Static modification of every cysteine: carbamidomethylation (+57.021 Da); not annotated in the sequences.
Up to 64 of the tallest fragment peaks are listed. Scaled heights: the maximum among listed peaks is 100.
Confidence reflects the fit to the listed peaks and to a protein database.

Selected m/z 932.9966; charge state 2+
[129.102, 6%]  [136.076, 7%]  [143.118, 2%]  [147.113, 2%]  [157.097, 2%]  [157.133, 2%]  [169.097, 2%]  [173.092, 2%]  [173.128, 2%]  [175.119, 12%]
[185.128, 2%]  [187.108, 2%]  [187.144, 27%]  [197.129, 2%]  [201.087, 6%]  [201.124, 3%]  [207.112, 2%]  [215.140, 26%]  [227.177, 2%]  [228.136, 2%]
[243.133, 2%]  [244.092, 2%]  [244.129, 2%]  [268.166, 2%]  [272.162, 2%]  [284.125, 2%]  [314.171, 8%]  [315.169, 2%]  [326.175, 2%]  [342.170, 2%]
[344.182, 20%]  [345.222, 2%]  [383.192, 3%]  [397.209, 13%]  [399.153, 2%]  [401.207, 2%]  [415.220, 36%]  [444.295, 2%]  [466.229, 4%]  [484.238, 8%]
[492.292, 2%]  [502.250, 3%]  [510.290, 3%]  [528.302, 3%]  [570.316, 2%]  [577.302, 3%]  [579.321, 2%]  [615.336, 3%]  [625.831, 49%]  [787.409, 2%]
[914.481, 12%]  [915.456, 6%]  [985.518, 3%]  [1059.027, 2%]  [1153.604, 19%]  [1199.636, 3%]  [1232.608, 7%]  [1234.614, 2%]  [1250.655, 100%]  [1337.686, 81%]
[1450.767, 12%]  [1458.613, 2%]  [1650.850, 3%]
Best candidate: TIEALSPPAASYTAFGLR
Probability correct: 0.99
PTMs: none; Molecular formula: C85H133N21O26; Precursor mass error: +3.0 ppm; Explained intensity: 85%; Bonds covered: 11 of 17; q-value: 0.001; Source protein: Ribosomal RNA small subunit methyltransferase I (rsmI, A0ABX6EE28); Observed mass: 1863.979 Da
Fragment matches:
[129.102, 6%] [unassigned]  [136.076, 7%] [imm Y]  [143.118, 2%] [unassigned]  [147.113, 2%] [unassigned]  [157.097, 2%] [unassigned]  [157.133, 2%] [int AL-CO]  [169.097, 2%] [int PA]  [173.092, 2%] [int TA]  [173.128, 2%] [int LS-CO]  [175.119, 12%] [y1]
[185.128, 2%] [int AL]  [187.108, 2%] [unassigned]  [187.144, 27%] [a2]  [197.129, 2%] [b2-H2O]  [201.087, 6%] [int EA]  [201.124, 3%] [int LS]  [207.112, 2%] [unassigned]  [215.140, 26%] [b2]  [227.177, 2%] [unassigned]  [228.136, 2%] [unassigned]
[243.133, 2%] [int IE]  [244.092, 2%] [unassigned]  [244.129, 2%] [unassigned]  [268.166, 2%] [unassigned]  [272.162, 2%] [int ALS]  [284.125, 2%] [unassigned]  [314.171, 8%] [int IEA]  [315.169, 2%] [unassigned]  [326.175, 2%] [b3-H2O]  [342.170, 2%] [unassigned]
[344.182, 20%] [b3]  [345.222, 2%] [y3]  [383.192, 3%] [unassigned]  [397.209, 13%] [b4-H2O]  [399.153, 2%] [unassigned]  [401.207, 2%] [unassigned]  [415.220, 36%] [b4]  [444.295, 2%] [unassigned]  [466.229, 4%] [unassigned]  [484.238, 8%] [unassigned]
[492.292, 2%] [y4]  [502.250, 3%] [unassigned]  [510.290, 3%] [b5-H2O]  [528.302, 3%] [b5]  [570.316, 2%] [unassigned]  [577.302, 3%] [y11++]  [579.321, 2%] [unassigned]  [615.336, 3%] [b6]  [625.831, 49%] [y12++]  [787.409, 2%] [unassigned]
[914.481, 12%] [y8]  [915.456, 6%] [unassigned]  [985.518, 3%] [y9]  [1059.027, 2%] [unassigned]  [1153.604, 19%] [y11]  [1199.636, 3%] [unassigned]  [1232.608, 7%] [unassigned]  [1234.614, 2%] [unassigned]  [1250.655, 100%] [y12]  [1337.686, 81%] [y13]
[1450.767, 12%] [y14]  [1458.613, 2%] [unassigned]  [1650.850, 3%] [y16]

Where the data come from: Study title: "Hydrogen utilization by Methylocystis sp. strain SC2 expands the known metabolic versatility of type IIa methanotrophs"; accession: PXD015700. Species sampled: Methylocystis hydrogenophila. The study tests whether the type IIa methanotroph Methylocystis sp. strain SC2 can use hydrogen together with methane to raise biomass and protein yield. Cultures were grown at different CH4/O2 ratios with or without added H2, and their proteomes were compared by label-free proteomics. The sample: strain: SC2; material: cells. Digestion protease: trypsin. Instrument | Q Exactive.